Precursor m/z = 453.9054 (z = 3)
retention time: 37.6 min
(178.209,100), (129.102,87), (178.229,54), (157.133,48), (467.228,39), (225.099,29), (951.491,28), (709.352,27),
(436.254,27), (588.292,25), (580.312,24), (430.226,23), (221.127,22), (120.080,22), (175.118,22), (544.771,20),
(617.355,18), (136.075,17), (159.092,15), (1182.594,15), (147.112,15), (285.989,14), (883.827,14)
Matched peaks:
- y1, 175.118
- y3, 467.228
- y4, 580.312
- y5, 709.352
- y6, 951.491
- y7++, 544.771
- y8++, 588.292
- y9+++, 430.226
- a2, 157.133
- Y immonium, 136.075
Peptide: ALSHK[GG]ELYER
Confidence: 99%
Formula: C59H94N18O19
Precursor error: +0.1 ppm
Explained intensity: 39%
Source protein: Ribosomal biogenesis protein LAS1L (LAS1L, Q9Y4W2)
Location: 259-268
Protein's organism: Homo sapiens
Measured neutral mass: 1358.694 Da

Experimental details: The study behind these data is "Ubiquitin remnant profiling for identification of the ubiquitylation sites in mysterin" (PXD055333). Taxon: Homo sapiens. Proteins were proteolysed with trypsin. The measurements used Orbitrap Fusion Lumos as the mass spectrometer and HCD for fragmentation.